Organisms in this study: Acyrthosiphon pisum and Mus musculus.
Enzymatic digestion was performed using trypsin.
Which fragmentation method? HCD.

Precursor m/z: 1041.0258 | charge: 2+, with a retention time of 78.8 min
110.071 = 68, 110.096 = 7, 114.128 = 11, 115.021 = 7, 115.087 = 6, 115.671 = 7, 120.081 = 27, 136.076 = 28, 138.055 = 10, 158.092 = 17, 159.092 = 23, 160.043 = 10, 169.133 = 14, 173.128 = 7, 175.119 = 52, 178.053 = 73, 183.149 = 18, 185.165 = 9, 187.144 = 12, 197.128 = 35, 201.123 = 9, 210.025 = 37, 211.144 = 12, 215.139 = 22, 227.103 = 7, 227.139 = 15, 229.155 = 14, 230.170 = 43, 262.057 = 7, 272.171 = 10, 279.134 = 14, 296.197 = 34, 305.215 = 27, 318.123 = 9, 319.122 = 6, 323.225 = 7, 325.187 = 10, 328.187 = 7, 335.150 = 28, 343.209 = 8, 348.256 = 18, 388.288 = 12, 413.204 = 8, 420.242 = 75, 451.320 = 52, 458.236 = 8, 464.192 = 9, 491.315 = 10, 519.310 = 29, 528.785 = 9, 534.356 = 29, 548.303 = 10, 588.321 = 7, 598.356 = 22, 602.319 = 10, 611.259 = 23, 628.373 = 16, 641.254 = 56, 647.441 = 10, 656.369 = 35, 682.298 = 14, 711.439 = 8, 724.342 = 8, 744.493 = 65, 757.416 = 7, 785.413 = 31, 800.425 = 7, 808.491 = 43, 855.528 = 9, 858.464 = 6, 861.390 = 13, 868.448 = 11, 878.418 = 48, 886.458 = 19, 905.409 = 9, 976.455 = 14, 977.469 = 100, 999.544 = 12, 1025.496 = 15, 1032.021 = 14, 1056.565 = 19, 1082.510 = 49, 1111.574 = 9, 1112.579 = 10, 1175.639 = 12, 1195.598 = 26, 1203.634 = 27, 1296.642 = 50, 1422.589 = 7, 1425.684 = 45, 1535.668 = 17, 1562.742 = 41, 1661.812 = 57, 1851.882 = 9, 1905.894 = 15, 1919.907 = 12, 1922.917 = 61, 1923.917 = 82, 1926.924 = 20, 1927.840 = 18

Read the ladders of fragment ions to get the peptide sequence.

Precursor neutral mass is 2080.037 Da (m/z 1041.0258, charge state 2+).

Stepping through the y ions from the C-terminus, beginning from water plus a proton (19.018):
y1 175.119: +156.101 = R
y2 335.150: +160.031 = C(+57.02)
y3 464.192: +129.042 = E
y4 611.259: +147.067 = F
y5 682.298: +71.039 = A
y7 878.418: +196.120 = a gap, perhaps P + V
y8 1025.496: +147.078 = F
y9 1082.510: +57.014 = G
y10 1195.598: +113.088 = L/I
y11 1296.642: +101.044 = T
y12 1425.684: +129.042 = E
y13 1562.742: +137.058 = H
y14 1661.812: +99.070 = V
From the last y ion up to MH+: 419.23 = D with the terminal +304.21

Reading the b ions from the N-terminus, with a proton (1.007) as the start:
b1 420.242: +419.235 = D with the terminal +304.21
b2 519.310: +99.068 = V
b3 656.369: +137.059 = H
b4 785.413: +129.044 = E
b5 886.458: +101.045 = T
b6 999.544: +113.086 = L/I
b7 1056.565: +57.021 = G
b8 1203.634: +147.069 = F

Combined: [+304.2071]-DVHETLGF[196.120]AFEC[+57.0215]R. These steps give only the mass of each gap. Any L could be I.

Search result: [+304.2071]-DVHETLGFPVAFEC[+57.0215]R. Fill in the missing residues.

196.120 Da is PV, whose residues add up to 196.121.
Total: 2080.037 Da calculated, 2080.037 Da from the precursor.

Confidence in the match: almost certain, 99%
What each peak is:
110.071  imm(H)
120.081  imm(F)
158.092  y1-NH3
169.133  int. PV-CO
175.119  y1
187.144  int. TL-CO
197.128  int. PV
215.139  int. TL
305.215  intact tag
318.123  y2-NH3
335.150  y2
420.242  b1
464.192  y3
491.315  a2
519.310  b2
528.785  b7^2+
602.319  b8^2+
611.259  y4
628.373  a3
656.369  b3
682.298  y5
757.416  a4
785.413  b4
800.425  b12-H2O^2+
858.464  a5
861.390  y7-NH3
868.448  b5-H2O
878.418  y7
886.458  b5
999.544  b6
1025.496  y8
1032.021  parent-H2O^2+
1056.565  b7
1082.510  y9
1175.639  a8
1195.598  y10
1203.634  b8
1296.642  y11
1425.684  y12
1562.742  y13
1661.812  y14